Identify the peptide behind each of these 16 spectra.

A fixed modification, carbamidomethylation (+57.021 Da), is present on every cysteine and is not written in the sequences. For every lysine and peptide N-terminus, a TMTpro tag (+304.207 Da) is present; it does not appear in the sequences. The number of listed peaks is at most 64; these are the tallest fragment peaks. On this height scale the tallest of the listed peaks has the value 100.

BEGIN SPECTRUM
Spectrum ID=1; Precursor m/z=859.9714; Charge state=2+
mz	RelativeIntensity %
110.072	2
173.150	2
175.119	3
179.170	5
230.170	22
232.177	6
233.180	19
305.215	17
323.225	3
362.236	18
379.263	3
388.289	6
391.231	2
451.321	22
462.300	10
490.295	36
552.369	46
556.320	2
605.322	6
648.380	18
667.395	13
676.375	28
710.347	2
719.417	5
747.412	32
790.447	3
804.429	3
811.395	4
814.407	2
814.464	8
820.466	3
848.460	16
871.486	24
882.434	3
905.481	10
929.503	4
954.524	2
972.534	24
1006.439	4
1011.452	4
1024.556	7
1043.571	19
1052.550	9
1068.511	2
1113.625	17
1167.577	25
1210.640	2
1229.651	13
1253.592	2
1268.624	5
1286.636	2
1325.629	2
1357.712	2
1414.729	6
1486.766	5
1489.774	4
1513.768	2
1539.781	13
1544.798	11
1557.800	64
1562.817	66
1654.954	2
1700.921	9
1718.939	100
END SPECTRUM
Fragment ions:
- 451.32: y1 +K
- 552.37: y2 +T
- 667.40: y3 +D
- 814.46: y4 +F
- 871.49: y5 +G
- 972.53: y6 +T
- 1043.57: y7 +A
- 1229.65: y8 +W
- 1357.71: y9 +Q
- 362.24: b1 +G
- 490.30: b2 +Q
- 676.38: b3 +W
- 747.41: b4 +A
- 848.46: b5 +T
- 905.48: b6 +G
- 1052.55: b7 +F
- 1167.58: b8 +D
- 1268.62: b9 +T
- 954.52: y6-H2O
- 462.30: a2
- 648.38: a3
- 719.42: a4
- 820.47: a5
- 1024.56: a7
- 1718.94: p
- 305.22: intact tag
Best candidate: GQWATGFDTK [very high, 99%]
Bond coverage: 9 of 9
Measured neutral mass: 1717.928 Da

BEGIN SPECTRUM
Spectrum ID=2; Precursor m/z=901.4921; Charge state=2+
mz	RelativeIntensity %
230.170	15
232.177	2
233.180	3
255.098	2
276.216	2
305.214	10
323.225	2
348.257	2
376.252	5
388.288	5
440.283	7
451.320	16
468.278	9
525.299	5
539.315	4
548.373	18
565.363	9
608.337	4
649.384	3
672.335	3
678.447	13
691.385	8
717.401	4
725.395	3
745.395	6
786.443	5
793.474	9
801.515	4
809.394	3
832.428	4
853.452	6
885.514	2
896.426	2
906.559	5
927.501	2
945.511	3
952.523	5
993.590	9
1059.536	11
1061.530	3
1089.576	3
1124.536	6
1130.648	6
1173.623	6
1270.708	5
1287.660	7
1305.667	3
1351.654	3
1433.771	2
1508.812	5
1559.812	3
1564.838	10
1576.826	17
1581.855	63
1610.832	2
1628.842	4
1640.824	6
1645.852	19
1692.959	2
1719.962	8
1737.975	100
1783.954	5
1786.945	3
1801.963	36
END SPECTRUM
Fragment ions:
- 451.32: y1 +K
- 565.36: y2 +N
- 678.45: y3 +I
- 793.47: y4 +D
- 906.56: y5 +L
- 993.59: y6 +S
- 1130.65: y7 +H
- 468.28: b1 +Y
- 525.30: b2 +G
- 672.34: b3 +M[Oxidation]
- 809.39: b4 +H
- 896.43: b5 +S
- 1124.54: b7 +LD
- 1351.65: b9 +IN
- 1270.71: y9-CH4SO
- 608.34: b3-CH4SO
- 745.40: b4-CH4SO
- 832.43: b5-CH4SO
- 945.51: b6-CH4SO
- 1173.62: b8-CH4SO
- 1287.66: b9-CH4SO
- 440.28: a1
- 305.21: intact tag
Best candidate: YGM[Oxidation]HSLDINK [very high, 99%]
Bond coverage: 9 of 9
Measured neutral mass: 1800.970 Da

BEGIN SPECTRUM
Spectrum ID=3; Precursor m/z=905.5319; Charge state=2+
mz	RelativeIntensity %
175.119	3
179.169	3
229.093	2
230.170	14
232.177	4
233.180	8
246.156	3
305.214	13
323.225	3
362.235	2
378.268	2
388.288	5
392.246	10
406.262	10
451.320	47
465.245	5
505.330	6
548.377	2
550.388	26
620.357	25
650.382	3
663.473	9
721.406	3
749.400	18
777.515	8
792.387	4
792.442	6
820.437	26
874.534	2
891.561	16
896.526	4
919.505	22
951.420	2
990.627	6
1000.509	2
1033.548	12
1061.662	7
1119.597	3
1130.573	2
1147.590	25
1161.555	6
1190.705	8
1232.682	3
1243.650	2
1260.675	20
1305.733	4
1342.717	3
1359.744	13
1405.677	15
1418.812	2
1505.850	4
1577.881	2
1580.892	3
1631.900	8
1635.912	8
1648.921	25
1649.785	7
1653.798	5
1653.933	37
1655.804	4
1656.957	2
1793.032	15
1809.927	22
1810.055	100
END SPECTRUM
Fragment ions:
- 451.32: y1 +K
- 550.39: y2 +V
- 663.47: y3 +I
- 777.52: y4 +N
- 891.56: y5 +N
- 990.63: y6 +V
- 1061.66: y7 +A
- 1190.71: y8 +E
- 1305.73: y9 +D
- 1418.81: y10 +L
- 392.25: b1 +S
- 505.33: b2 +L
- 620.36: b3 +D
- 749.40: b4 +E
- 820.44: b5 +A
- 919.51: b6 +V
- 1033.55: b7 +N
- 1147.59: b8 +N
- 1260.68: b9 +I
- 1359.74: b10 +V
- 874.53: y5-NH3
- 1130.57: b8-NH3
- 1243.65: b9-NH3
- 1342.72: b10-NH3
- 721.41: a4
- 792.44: a5
- 1119.60: a8
- 1232.68: a9
- 896.53: p-H2O²⁺
- 1810.06: p
- 229.09: internal NN
- 305.21: intact tag
Best candidate: SLDEAVNNIVK [very high, 99%]
Bond coverage: 10 of 10
Measured neutral mass: 1809.049 Da

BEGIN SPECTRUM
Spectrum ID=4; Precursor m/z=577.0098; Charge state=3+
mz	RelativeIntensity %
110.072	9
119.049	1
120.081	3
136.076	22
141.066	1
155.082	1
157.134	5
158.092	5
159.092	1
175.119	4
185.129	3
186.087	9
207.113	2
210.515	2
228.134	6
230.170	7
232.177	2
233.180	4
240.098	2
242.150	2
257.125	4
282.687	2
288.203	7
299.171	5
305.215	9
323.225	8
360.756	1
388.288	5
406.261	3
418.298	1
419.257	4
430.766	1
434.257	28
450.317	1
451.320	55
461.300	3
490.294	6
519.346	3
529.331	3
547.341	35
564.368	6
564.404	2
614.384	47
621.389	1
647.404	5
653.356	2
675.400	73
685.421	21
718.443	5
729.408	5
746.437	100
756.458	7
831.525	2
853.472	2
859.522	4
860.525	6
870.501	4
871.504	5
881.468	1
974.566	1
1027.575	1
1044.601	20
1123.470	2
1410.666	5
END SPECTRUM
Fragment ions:
- 451.32: y1 +K
- 614.38: y2 +Y
- 685.42: y3 +A
- 756.46: y4 +A
- 870.50: y5 +N
- 434.26: b1 +E
- 547.34: b2 +I
- 675.40: b3 +Q
- 746.44: b4 +A
- 859.52: b5 +I
- 1044.60: b7 +NA
- 853.47: y5-NH3
- 529.33: b2-H2O
- 729.41: b4-NH3
- 1027.58: b7-NH3
- 406.26: a1
- 519.35: a2
- 647.40: a3
- 718.44: a4
- 831.53: a5
- 157.13: internal AI-CO
- 158.09: internal NA-CO
- 185.13: internal AI
- 186.09: internal NA
- 228.13: internal IN
- 242.15: internal IQ
- 257.13: internal NAA
- 299.17: internal AIN
- 136.08: immonium Y
- 305.22: intact tag
Best candidate: EIQAINAAYK [very high, 99%]
Bond coverage: 9 of 9
Measured neutral mass: 1728.008 Da

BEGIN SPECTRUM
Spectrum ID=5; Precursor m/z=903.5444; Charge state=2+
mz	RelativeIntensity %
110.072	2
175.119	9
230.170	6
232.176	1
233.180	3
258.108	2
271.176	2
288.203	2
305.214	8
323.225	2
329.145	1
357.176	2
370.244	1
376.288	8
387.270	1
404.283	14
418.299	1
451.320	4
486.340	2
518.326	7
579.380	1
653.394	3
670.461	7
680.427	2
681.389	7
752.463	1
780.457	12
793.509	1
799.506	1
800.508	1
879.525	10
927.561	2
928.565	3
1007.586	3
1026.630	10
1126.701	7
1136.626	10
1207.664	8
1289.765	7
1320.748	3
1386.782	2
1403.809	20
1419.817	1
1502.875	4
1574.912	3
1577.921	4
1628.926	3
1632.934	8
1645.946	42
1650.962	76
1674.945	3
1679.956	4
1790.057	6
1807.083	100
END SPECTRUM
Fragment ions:
- 175.12: y1 +R
- 288.20: y2 +I
- 387.27: y3 +V
- 486.34: y4 +V
- 670.46: y6 +AI
- 799.51: y7 +E
- 927.56: y8 +Q
- 1026.63: y9 +V
- 404.28: b1 +V
- 518.33: b2 +N
- 681.39: b3 +Y
- 780.46: b4 +V
- 879.53: b5 +V
- 1007.59: b6 +Q
- 1136.63: b7 +E
- 1207.66: b8 +A
- 1320.75: b9 +I
- 1419.82: b10 +V
- 271.18: y2-NH3
- 370.24: y3-NH3
- 376.29: a1
- 653.39: a3
- 752.46: a4
- 329.15: internal QEA
- 357.18: internal VQE
- 305.21: intact tag
Best candidate: VNYVVQEAIVVIR [very high, 99%]
Bond coverage: 12 of 12
Measured neutral mass: 1805.074 Da

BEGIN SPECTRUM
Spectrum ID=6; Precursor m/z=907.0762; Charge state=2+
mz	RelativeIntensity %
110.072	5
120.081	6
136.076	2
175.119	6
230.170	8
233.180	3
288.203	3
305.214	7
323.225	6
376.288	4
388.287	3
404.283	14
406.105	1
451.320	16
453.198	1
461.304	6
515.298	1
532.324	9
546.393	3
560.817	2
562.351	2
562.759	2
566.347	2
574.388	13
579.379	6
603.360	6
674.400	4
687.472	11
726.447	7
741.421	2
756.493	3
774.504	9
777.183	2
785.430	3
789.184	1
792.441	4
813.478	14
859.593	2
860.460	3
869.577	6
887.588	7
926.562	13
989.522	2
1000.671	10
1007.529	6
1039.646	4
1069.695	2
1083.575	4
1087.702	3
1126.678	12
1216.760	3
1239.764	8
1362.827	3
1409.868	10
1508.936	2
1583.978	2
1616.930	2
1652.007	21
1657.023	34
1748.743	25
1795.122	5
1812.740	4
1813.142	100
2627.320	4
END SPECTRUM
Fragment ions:
- 451.32: y1 +K
- 579.38: y2 +Q
- 726.45: y3 +F
- 813.48: y4 +S
- 926.56: y5 +L
- 1039.65: y6 +I
- 1126.68: y7 +S
- 1239.76: y8 +I
- 1409.87: y10 +GI
- 404.28: b1 +V
- 461.30: b2 +G
- 574.39: b3 +I
- 687.47: b4 +I
- 774.50: b5 +S
- 887.59: b6 +I
- 1000.67: b7 +L
- 1087.70: b8 +S
- 1362.83: b10 +FQ
- 562.35: y2-NH3
- 756.49: b5-H2O
- 869.58: b6-H2O
- 1069.70: b8-H2O
- 1216.76: b9-H2O
- 376.29: a1
- 546.39: a3
- 859.59: a6
- 1813.14: p
- 120.08: immonium F
- 305.21: intact tag
Best candidate: VGIISILSFQK [very high, 99%]
Bond coverage: 10 of 10
Measured neutral mass: 1812.138 Da

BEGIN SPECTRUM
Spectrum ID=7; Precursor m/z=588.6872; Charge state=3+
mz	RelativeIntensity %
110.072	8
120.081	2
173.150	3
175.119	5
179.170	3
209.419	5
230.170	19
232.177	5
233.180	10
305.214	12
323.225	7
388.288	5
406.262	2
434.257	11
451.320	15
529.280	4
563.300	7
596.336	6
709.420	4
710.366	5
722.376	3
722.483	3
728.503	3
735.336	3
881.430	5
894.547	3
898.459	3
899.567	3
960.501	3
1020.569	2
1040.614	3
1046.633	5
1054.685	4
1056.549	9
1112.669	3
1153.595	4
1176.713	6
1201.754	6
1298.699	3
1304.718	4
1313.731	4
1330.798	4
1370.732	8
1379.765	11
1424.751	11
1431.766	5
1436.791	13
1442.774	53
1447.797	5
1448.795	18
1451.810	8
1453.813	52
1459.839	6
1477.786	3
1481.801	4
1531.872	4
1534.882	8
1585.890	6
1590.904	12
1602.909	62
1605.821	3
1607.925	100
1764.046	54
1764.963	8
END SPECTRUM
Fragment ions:
- 451.32: y1 +K
- 1054.69: y4 +GNK
- 1201.75: y5 +F
- 1330.80: y6 +E
- 434.26: b1 +E
- 563.30: b2 +E
- 710.37: b3 +F
- 881.43: b5 +GN
- 1313.73: b6 +K
- 406.26: a1
- 1764.05: p
- 120.08: immonium F
- 305.21: intact tag
Best candidate: EEFGNKK [high, 90%]
Bond coverage: 5 of 6
Measured neutral mass: 1763.040 Da

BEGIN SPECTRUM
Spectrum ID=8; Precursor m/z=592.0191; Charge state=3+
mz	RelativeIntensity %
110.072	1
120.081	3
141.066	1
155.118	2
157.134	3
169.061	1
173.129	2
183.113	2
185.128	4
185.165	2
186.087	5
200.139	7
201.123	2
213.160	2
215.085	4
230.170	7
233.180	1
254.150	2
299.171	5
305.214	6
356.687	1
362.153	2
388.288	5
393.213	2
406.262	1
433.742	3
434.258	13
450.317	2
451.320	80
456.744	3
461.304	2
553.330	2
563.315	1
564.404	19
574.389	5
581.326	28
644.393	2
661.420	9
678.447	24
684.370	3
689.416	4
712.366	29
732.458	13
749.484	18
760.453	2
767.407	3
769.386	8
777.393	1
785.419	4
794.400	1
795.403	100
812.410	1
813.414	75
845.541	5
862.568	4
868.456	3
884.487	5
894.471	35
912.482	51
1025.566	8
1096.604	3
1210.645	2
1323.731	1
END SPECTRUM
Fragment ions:
- 451.32: y1 +K
- 564.40: y2 +I
- 678.45: y3 +N
- 749.48: y4 +A
- 862.57: y5 +L
- 434.26: b1 +E
- 581.33: b2 +F
- 712.37: b3 +M
- 813.41: b4 +T
- 912.48: b5 +V
- 1025.57: b6 +L
- 1096.60: b7 +A
- 1210.65: b8 +N
- 1323.73: b9 +I
- 661.42: y3-NH3
- 732.46: y4-NH3
- 845.54: y5-NH3
- 563.32: b2-H2O
- 795.40: b4-H2O
- 894.47: b5-H2O
- 406.26: a1
- 553.33: a2
- 684.37: a3
- 785.42: a4
- 884.49: a5
- 157.13: internal LA-CO
- 173.13: internal TV-CO
- 183.11: internal TV-H2O
- 185.13: internal LA
- 185.17: internal VL-CO
- 186.09: internal AN
- 201.12: internal TV
- 213.16: internal VL
- 299.17: internal LAN
- 120.08: immonium F
- 305.21: intact tag
Best candidate: EFMTVLANIK [very high, 99%]
Bond coverage: 9 of 9
Measured neutral mass: 1773.035 Da

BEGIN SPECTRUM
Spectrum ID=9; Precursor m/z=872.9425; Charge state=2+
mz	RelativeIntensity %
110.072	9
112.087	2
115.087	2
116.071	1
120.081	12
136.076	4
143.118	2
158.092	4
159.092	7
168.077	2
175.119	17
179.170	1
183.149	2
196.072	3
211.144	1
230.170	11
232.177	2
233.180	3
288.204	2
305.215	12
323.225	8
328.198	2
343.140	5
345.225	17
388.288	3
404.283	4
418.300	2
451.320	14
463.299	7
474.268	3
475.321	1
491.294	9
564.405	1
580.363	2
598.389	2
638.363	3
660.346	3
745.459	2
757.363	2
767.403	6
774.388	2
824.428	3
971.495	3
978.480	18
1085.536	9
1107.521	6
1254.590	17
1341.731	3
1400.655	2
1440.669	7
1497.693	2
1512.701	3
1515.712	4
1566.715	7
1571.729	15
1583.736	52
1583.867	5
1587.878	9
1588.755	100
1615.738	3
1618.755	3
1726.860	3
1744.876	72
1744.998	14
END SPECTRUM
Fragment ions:
- 175.12: y1 +R
- 288.20: y2 +L
- 345.23: y3 +G
- 474.27: y4 +E
- 660.35: y5 +W
- 774.39: y6 +N
- 978.48: y8 +GF
- 1107.52: y9 +E
- 1254.59: y10 +F
- 491.29: b1 +W
- 638.36: b2 +F
- 767.40: b3 +E
- 824.43: b4 +G
- 971.50: b5 +F
- 1085.54: b6 +N
- 1400.66: b8 +WE
- 158.09: y1-NH3
- 328.20: y3-NH3
- 757.36: y6-NH3
- 463.30: a1
- 1744.88: p
- 112.09: immonium R-NH3
- 120.08: immonium F
- 159.09: immonium W
- 305.22: intact tag
Best candidate: WFEGFNWEGLR [very high, 99%]
Bond coverage: 10 of 10
Measured neutral mass: 1743.870 Da

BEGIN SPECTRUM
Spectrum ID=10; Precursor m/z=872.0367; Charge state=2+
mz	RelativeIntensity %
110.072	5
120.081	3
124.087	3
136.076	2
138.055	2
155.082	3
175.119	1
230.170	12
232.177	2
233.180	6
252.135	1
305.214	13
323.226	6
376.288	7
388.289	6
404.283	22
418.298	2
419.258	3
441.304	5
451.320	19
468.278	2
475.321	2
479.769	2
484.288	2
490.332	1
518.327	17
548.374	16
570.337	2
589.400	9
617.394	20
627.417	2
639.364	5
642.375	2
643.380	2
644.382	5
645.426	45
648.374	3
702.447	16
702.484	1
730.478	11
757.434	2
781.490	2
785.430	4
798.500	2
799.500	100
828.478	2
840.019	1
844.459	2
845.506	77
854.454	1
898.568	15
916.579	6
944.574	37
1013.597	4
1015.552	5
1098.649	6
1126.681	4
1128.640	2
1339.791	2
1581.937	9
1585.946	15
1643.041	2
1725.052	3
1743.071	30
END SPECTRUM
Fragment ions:
- 451.32: y1 +K
- 548.37: y2 +P
- 645.43: y3 +P
- 702.45: y4 +G
- 799.50: y5 +P
- 898.57: y6 +V
- 1013.60: y7 +D
- 1126.68: y8 +L
- 1339.79: y10 +NV
- 404.28: b1 +V
- 518.33: b2 +N
- 617.39: b3 +V
- 730.48: b4 +L
- 845.51: b5 +D
- 944.57: b6 +V
- 1098.65: b8 +PG
- 627.42: y3-H2O
- 828.48: b5-NH3
- 376.29: a1
- 490.33: a2
- 589.40: a3
- 702.48: a4
- 916.58: a6
- 1743.07: p
- 155.08: internal PG
- 252.14: internal PGP
- 305.21: intact tag
Best candidate: VNVLDVPGPPK [very high, 99%]
Bond coverage: 10 of 10
Measured neutral mass: 1742.059 Da

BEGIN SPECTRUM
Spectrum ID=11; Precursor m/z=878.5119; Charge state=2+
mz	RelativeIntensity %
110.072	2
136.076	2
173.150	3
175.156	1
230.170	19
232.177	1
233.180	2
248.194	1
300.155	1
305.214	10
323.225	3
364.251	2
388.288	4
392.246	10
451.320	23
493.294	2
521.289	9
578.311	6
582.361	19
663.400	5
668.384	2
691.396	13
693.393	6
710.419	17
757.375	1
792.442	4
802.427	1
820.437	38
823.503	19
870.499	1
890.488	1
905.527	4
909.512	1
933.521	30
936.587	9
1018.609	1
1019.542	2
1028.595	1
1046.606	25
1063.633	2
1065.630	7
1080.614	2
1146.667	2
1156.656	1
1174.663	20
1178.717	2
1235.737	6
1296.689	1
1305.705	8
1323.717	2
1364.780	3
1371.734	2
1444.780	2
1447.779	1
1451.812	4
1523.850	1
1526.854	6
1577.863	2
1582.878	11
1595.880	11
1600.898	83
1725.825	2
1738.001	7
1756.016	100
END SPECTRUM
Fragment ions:
- 451.32: y1 +K
- 582.36: y2 +M
- 710.42: y3 +Q
- 823.50: y4 +L
- 936.59: y5 +I
- 1065.63: y6 +E
- 1178.72: y7 +L
- 1235.74: y8 +G
- 1364.78: y9 +E
- 392.25: b1 +S
- 521.29: b2 +E
- 578.31: b3 +G
- 691.40: b4 +L
- 820.44: b5 +E
- 933.52: b6 +I
- 1046.61: b7 +L
- 1174.66: b8 +Q
- 1305.71: b9 +M
- 693.39: y3-NH3
- 802.43: b5-H2O
- 1028.60: b7-H2O
- 1156.66: b8-H2O
- 364.25: a1
- 493.29: a2
- 663.40: a4
- 792.44: a5
- 905.53: a6
- 1018.61: a7
- 1146.67: a8
- 1756.02: p
- 300.16: internal EGL
- 305.21: intact tag
Best candidate: SEGLEILQMK [very high, 99%]
Bond coverage: 9 of 9
Measured neutral mass: 1755.009 Da

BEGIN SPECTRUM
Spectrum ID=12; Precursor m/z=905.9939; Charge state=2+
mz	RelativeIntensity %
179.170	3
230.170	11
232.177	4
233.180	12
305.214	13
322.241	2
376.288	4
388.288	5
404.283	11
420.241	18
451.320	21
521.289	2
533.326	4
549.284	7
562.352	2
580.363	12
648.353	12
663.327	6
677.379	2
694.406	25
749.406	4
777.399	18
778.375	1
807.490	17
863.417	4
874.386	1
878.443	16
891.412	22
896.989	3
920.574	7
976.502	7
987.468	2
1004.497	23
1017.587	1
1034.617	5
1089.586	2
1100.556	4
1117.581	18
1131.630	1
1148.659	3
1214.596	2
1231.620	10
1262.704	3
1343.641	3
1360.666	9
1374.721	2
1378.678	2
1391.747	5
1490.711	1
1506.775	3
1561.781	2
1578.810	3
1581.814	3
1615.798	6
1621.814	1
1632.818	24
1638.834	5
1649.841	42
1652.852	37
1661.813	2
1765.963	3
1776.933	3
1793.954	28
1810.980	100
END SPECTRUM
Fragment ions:
- 451.32: y1 +K
- 580.36: y2 +E
- 694.41: y3 +N
- 807.49: y4 +L
- 920.57: y5 +L
- 1034.62: y6 +N
- 1148.66: y7 +N
- 1262.70: y8 +N
- 1391.75: y9 +E
- 420.24: b1 +D
- 549.28: b2 +E
- 663.33: b3 +N
- 891.41: b5 +NN
- 1004.50: b6 +L
- 1117.58: b7 +L
- 1231.62: b8 +N
- 1360.67: b9 +E
- 562.35: y2-H2O
- 677.38: y3-NH3
- 1017.59: y6-NH3
- 1131.63: y7-NH3
- 1374.72: y9-NH3
- 874.39: b5-NH3
- 987.47: b6-NH3
- 1100.56: b7-NH3
- 1214.60: b8-NH3
- 1343.64: b9-NH3
- 521.29: a2
- 863.42: a5
- 976.50: a6
- 1089.59: a7
- 896.99: p-H2O²⁺
- 1810.98: p
- 305.21: intact tag
Best candidate: DENNNLLNEK [very high, 99%]
Bond coverage: 9 of 9
Measured neutral mass: 1809.973 Da

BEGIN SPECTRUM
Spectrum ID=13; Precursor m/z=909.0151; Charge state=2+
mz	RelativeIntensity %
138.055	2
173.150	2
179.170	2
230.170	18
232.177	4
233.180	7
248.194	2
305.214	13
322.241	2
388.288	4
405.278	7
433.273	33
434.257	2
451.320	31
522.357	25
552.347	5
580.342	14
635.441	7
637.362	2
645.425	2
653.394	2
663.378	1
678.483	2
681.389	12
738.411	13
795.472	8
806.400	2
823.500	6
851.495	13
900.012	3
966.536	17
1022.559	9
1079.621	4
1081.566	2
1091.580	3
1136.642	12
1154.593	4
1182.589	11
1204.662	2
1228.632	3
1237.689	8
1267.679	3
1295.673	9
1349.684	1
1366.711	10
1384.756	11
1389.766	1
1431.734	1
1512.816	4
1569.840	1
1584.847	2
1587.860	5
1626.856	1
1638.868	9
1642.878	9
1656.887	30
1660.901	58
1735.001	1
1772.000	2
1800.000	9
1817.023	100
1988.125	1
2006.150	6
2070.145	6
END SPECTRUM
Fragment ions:
- 451.32: y1 +K
- 522.36: y2 +A
- 635.44: y3 +I
- 795.47: y4 +C
- 966.54: y6 +GN
- 1079.62: y7 +L
- 1136.64: y8 +G
- 1237.69: y9 +T
- 1384.76: y10 +F
- 433.27: b1 +Q
- 580.34: b2 +F
- 681.39: b3 +T
- 738.41: b4 +G
- 851.50: b5 +L
- 1022.56: b7 +GN
- 1182.59: b8 +C
- 1295.67: b9 +I
- 1366.71: b10 +A
- 663.38: b3-H2O
- 1349.68: b10-NH3
- 405.28: a1
- 552.35: a2
- 653.39: a3
- 823.50: a5
- 1154.59: a8
- 1267.68: a9
- 900.01: p-H2O²⁺
- 1817.02: p
- 305.21: intact tag
Best candidate: QFTGLGNCIAK [very high, 99%]
Bond coverage: 9 of 10
Measured neutral mass: 1816.016 Da

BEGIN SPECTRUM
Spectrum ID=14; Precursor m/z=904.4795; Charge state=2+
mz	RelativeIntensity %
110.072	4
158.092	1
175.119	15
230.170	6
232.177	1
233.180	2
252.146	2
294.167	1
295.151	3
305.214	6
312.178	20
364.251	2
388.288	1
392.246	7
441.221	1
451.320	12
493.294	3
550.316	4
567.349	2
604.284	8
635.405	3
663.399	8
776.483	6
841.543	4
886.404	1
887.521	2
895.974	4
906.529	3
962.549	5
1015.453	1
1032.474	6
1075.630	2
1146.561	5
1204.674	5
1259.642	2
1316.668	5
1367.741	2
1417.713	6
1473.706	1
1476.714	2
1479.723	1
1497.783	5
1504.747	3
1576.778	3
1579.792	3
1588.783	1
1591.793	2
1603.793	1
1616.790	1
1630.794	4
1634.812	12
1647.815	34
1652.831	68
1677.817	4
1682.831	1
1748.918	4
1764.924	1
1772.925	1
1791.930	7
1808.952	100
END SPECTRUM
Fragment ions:
- 175.12: y1 +R
- 312.18: y2 +H
- 441.22: y3 +E
- 604.28: y4 +Y
- 1032.47: y8
- 392.25: b1 +S
- 493.29: b2 +T
- 550.32: b3 +G
- 663.40: b4 +L
- 776.48: b5 +I
- 962.55: b7 +EG
- 1075.63: b8 +L
- 1204.67: b9 +E
- 1367.74: b10 +Y
- 158.09: y1-NH3
- 294.17: y2-H2O
- 295.15: y2-NH3
- 886.40: y7-NH3
- 1015.45: y8-NH3
- 887.52: b6-H2O
- 364.25: a1
- 635.41: a4
- 110.07: immonium H
- 305.21: intact tag
Best candidate: STGLIEGLEYEHR [very high, 99%]
Bond coverage: 11 of 12
Measured neutral mass: 1806.944 Da

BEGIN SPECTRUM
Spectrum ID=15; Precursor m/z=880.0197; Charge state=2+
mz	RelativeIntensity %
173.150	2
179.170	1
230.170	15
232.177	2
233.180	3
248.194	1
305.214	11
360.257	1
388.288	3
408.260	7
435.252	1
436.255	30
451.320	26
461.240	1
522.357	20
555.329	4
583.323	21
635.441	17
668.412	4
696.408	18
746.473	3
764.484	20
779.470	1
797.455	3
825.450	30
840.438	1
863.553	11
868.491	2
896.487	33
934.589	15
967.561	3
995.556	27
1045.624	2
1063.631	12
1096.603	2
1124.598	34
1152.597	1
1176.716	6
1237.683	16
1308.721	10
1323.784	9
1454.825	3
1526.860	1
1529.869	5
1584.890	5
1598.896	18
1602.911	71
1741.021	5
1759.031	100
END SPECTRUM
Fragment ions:
- 451.32: y1 +K
- 522.36: y2 +A
- 635.44: y3 +L
- 764.48: y4 +E
- 863.55: y5 +V
- 934.59: y6 +A
- 1063.63: y7 +E
- 1176.72: y8 +L
- 1323.78: y9 +F
- 436.26: b1 +M
- 583.32: b2 +F
- 696.41: b3 +L
- 825.45: b4 +E
- 896.49: b5 +A
- 995.56: b6 +V
- 1124.60: b7 +E
- 1237.68: b8 +L
- 1308.72: b9 +A
- 746.47: y4-H2O
- 1045.62: y7-H2O
- 408.26: a1
- 555.33: a2
- 668.41: a3
- 797.46: a4
- 868.49: a5
- 967.56: a6
- 1096.60: a7
- 1759.03: p
- 461.24: internal FLEA
- 305.21: intact tag
Best candidate: MFLEAVELAK [very high, 99%]
Bond coverage: 9 of 9
Measured neutral mass: 1758.025 Da

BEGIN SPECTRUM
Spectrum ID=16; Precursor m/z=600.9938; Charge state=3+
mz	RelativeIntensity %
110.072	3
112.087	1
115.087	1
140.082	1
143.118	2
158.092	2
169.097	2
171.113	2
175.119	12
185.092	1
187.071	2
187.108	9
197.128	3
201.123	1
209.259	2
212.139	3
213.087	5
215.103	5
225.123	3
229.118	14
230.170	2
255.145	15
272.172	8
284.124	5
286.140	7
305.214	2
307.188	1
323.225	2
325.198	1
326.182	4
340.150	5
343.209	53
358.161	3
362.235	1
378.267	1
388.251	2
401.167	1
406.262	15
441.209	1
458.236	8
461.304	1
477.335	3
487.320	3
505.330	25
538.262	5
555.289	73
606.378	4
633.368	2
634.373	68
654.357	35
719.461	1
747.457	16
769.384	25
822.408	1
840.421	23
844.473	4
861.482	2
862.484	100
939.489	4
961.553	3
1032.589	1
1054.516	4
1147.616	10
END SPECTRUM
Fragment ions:
- 175.12: y1 +R
- 272.17: y2 +P
- 343.21: y3 +A
- 458.24: y4 +D
- 555.29: y5 +P
- 654.36: y6 +V
- 769.38: y7 +D
- 840.42: y8 +A
- 939.49: y9 +V
- 1054.52: y10 +D
- 406.26: b1 +T
- 505.33: b2 +V
- 634.37: b3 +E
- 747.46: b4 +L
- 862.48: b5 +D
- 961.55: b6 +V
- 1032.59: b7 +A
- 1147.62: b8 +D
- 158.09: y1-NH3
- 255.15: y2-NH3
- 325.20: y3-H2O
- 326.18: y3-NH3
- 441.21: y4-NH3
- 538.26: y5-NH3
- 822.41: y8-H2O
- 487.32: b2-H2O
- 844.47: b5-H2O
- 378.27: a1
- 477.34: a2
- 606.38: a3
- 719.46: a4
- 143.12: internal VA-CO
- 169.10: internal AP
- 171.11: internal VA
- 185.09: internal PD-CO
- 187.07: internal AD
- 187.11: internal DV-CO
- 197.13: internal VP
- 201.12: internal VE-CO
- 213.09: internal PD
- 215.10: internal DV
- 229.12: internal VE
- 284.12: internal PDA
- 286.14: internal DVA
- 340.15: internal ELD-H2O
- 358.16: internal ELD
- 401.17: internal DVAD
- 112.09: immonium R-NH3
- 305.21: intact tag
Best candidate: TVELDVADVPDAPR [very high, 99%]
Bond coverage: 13 of 13
Measured neutral mass: 1799.960 Da

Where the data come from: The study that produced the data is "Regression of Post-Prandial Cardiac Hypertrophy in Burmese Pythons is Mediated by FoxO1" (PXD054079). The sample was obtained from Python bivittatus. Proteolytic enzyme: trypsin. Measurements were performed with Q Exactive HF-X as the instrument. These are deconvoluted peaks, so an ion of higher charge, the precursor included, can appear at its 1+ m/z.